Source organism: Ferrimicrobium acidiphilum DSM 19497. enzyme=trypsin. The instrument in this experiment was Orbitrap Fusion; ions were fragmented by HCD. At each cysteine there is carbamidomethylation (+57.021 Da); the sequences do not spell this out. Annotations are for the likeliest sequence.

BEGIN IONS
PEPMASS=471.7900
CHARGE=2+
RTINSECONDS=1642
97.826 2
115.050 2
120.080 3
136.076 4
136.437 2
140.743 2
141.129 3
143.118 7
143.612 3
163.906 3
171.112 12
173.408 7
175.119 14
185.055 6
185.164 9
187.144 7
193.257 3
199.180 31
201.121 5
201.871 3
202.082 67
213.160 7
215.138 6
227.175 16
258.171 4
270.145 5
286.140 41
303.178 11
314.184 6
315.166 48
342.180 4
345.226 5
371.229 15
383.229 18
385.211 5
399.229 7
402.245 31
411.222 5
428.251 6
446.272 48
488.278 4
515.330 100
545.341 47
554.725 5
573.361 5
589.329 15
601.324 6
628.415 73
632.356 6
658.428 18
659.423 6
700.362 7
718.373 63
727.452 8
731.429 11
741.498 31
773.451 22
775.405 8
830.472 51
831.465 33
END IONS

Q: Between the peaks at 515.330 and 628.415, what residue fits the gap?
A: With a residue mass of 113.084, leucine or isoleucine (L/I) matches the gap of 113.085.

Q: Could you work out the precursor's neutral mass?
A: M = (m/z − 1.00728) × 2 = 941.565 Da.

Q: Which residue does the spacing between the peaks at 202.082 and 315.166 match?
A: gap=113.084; residue=leucine or isoleucine (L/I); residue mass=113.084

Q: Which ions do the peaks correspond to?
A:
  175.119 y1+
  303.178 y3+
  402.245 y4+
  515.330 y5+
  258.171 y5++
  628.415 y6+
  741.498 y7+
  202.082 b2+
  315.166 b3+
  428.251 b4+
  185.055 b2-NH3+
  411.222 b4-NH3+

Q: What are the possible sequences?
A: SNLIIVGAR
Confidence in the match: confident, 99%
Other possibilities: nothing close

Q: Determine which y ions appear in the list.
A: y1, y3, y4, y5, y6 and y7.

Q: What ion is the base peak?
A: m/z 515.330 is labelled y5+, which refers to the last 5 residues (IVGAR), charge 1+.

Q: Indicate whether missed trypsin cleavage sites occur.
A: It has none.

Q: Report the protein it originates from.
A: Replicative DNA helicase (dnaB, A0A0D8FY36), residues 209 to 217.